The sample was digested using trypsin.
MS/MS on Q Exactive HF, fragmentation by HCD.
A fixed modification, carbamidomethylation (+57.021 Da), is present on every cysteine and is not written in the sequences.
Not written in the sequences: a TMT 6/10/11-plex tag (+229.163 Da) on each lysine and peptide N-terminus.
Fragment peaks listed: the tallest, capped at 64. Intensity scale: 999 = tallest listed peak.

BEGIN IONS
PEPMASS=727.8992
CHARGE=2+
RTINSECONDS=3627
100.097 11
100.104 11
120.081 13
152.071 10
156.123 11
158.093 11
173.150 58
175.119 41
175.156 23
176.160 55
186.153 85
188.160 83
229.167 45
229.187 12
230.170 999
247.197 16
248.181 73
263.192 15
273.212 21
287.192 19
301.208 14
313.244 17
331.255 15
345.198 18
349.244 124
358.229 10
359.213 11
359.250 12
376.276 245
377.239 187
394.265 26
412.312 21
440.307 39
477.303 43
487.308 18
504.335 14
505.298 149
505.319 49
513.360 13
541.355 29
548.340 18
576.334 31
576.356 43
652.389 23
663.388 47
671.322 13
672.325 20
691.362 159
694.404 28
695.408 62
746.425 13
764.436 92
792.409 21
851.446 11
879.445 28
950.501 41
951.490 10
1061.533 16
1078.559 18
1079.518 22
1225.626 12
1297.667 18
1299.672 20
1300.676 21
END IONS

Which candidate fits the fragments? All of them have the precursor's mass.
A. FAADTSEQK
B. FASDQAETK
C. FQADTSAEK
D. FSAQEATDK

FQADTSAEK (C). How many b and y ions does each candidate match? 5 for A, 4 for B, 14 for C and 6 for D.

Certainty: 99%
Annotation:
120.081 immonium F
230.170 cleaved tag
349.244 a1+
359.250 y1-NH3+
376.276 y1+
377.239 b1+
477.303 a2+
487.308 y2-H2O+
505.298 b2+
505.319 y2+
548.340 a3+
576.334 b3+
576.356 y3+
663.388 y4+
691.362 b4+
746.425 y5-H2O+
764.436 y5+
792.409 b5+
851.446 a6+
879.445 b6+
950.501 y7+
1061.533 y8-NH3+
1078.559 y8+
1079.518 b8+